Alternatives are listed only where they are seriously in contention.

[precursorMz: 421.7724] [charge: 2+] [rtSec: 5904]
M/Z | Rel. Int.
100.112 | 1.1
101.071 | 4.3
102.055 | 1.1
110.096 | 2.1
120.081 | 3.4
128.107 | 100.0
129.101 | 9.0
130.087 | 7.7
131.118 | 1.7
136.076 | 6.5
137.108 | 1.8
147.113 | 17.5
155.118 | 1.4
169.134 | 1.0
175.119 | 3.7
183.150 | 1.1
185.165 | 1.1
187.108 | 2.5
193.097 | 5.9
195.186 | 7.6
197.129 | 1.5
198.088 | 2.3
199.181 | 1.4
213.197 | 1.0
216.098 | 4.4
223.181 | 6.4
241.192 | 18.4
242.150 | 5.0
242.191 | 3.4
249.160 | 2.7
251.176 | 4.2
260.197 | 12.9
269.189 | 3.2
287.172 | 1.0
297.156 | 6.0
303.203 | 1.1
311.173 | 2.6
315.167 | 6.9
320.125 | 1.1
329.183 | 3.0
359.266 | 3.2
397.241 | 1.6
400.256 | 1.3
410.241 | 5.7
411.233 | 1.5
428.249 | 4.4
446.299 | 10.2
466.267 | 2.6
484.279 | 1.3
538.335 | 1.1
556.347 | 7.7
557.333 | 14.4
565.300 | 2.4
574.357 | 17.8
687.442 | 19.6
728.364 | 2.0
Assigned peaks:
147.113	y1 +K
260.197	y2 +L
359.266	y3 +V
446.299	y4 +S
574.357	y5 +Q
687.442	y6 +L
269.189	b2 +[+42.0106]-LL
397.241	b3 +Q
484.279	b4 +S
129.101	y1-H2O
130.087	y1-NH3
556.347	y5-H2O
557.333	y5-NH3
251.176	b2-H2O
466.267	b4-H2O
128.107	a1
241.192	a2
187.108	internal SV
198.088	internal QS-H2O
216.098	internal QS
242.150	internal LQ
297.156	internal QSV-H2O
311.173	internal LQS-H2O
315.167	internal QSV
329.183	internal LQS
428.249	internal LQSV
101.071	immonium Q
Candidate: [+42.0106]-LLQSVLK (fairly confident)
Modifications: acetylation on the N-terminus | Monoisotopic mass: 841.5273 Da | Error: +3.5 ppm | Explained intensity: 80% | Cleavages seen: 6 of 6 | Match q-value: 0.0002 | Protein's organism: Bombyx mori

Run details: Sample source (organism): Bombyx mori. Developmental time course of the silkworm Bombyx mori covering egg, larval, pupal and adult stages, profiled by paired proteomics and 3' RNA-seq from the same whole-animal samples. Five pooled replicates per timepoint were measured by label-free single-shot proteomics to characterise stage-specific protein dynamics and compare them with transcripts and with Drosophila melanogaster. Sample details: material: whole animal; time: pupa, day 3 post-pupation; stage: pupa. Proteins were cut into peptides with trypsin. Mass spectrometer Orbitrap Exploris 480, fragmentation HCD.